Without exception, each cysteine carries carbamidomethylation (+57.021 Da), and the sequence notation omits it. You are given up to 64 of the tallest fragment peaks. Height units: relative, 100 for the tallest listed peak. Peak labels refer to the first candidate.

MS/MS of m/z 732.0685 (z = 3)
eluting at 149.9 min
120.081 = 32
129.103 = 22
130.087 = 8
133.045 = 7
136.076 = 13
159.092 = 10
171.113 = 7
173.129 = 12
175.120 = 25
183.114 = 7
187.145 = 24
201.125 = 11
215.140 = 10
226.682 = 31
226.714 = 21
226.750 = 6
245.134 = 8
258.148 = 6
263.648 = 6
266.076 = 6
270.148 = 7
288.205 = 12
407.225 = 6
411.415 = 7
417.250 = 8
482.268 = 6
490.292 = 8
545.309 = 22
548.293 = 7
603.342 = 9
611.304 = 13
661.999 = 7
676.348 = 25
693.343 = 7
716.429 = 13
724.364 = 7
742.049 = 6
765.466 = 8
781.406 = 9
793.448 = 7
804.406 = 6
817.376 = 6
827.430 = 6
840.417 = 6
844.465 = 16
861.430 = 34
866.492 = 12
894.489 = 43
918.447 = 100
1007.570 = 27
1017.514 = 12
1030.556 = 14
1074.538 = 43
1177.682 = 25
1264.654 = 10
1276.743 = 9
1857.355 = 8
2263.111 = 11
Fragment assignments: {"175.120": "y1", "288.205": "y2", "417.250": "y3", "545.309": "y4", "676.348": "y5", "804.406": "y6", "861.430": "y7", "918.447": "y8", "1017.514": "y9", "1074.538": "y10", "215.140": "b2", "611.304": "b5", "781.406": "b7", "894.489": "b8", "1007.570": "b9", "1177.682": "b11", "1276.743": "b12", "187.145": "a2", "866.492": "a8", "171.113": "LG internal", "133.045": "imm. C(cam)"}
Peptide candidates:
* TLCVHLGLLLGVGGQMQELR	99%
Modifications: only the fixed ones; Precursor error: +3.4 ppm; Share of listed intensity explained: 55%; From protein: H/ACA ribonucleoprotein complex subunit DKC1 (DKC1, O60832); Precursor neutral mass: 2193.184 Da; Residues whose order the peaks leave open: T1-L2, C3-H5, L6-G7

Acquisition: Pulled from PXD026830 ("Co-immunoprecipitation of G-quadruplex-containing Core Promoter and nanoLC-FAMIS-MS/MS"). organism=Homo sapiens. The study asks how G-quadruplex structures in core promoter DNA influence transcription by identifying nuclear proteins that bind a biotin-labeled G4-forming core promoter DNA. Pull-downs with HEK293T nuclear extract were done with or without the G4-stabilizing ligand TMPyP4 (20 µM). Recorded for this sample: strain: HEK293T; material: nuclear extract; extract: pull-down with biotinylated G4-containing core promoter DNA; treatment: TMPyP4; dose: 20 µM. Proteins were subjected to digestion with trypsin. The instrument in this experiment was Orbitrap Exploris 480; ions were fragmented by HCD.